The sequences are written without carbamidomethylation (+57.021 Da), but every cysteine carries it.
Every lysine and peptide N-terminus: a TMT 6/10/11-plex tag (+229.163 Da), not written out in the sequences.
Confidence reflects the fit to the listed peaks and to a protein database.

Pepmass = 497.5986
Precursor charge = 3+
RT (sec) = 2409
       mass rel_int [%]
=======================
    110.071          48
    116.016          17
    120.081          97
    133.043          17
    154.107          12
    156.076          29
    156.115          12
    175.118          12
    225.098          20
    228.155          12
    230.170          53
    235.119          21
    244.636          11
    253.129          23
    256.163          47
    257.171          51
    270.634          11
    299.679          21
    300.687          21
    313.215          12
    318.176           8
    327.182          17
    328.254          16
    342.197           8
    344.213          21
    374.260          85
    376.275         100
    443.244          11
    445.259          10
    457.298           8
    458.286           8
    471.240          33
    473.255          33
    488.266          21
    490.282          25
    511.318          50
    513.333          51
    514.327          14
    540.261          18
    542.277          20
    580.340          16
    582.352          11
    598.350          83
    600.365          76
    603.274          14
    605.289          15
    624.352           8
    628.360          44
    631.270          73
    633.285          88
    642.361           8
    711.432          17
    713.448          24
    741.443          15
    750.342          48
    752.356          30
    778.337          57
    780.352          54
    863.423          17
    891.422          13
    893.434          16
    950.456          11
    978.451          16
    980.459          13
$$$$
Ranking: none found
Observed mass: 1489.774 Da

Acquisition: The study covers Homo sapiens and Mus musculus. Experimental condition: method: TMT isobaric labelling, high pH reversed-phase fractionation, nanoLC-MS/MS DDA; fraction: fraction 10. Protein digestion was performed with trypsin. The peptide ions were fragmented by HCD.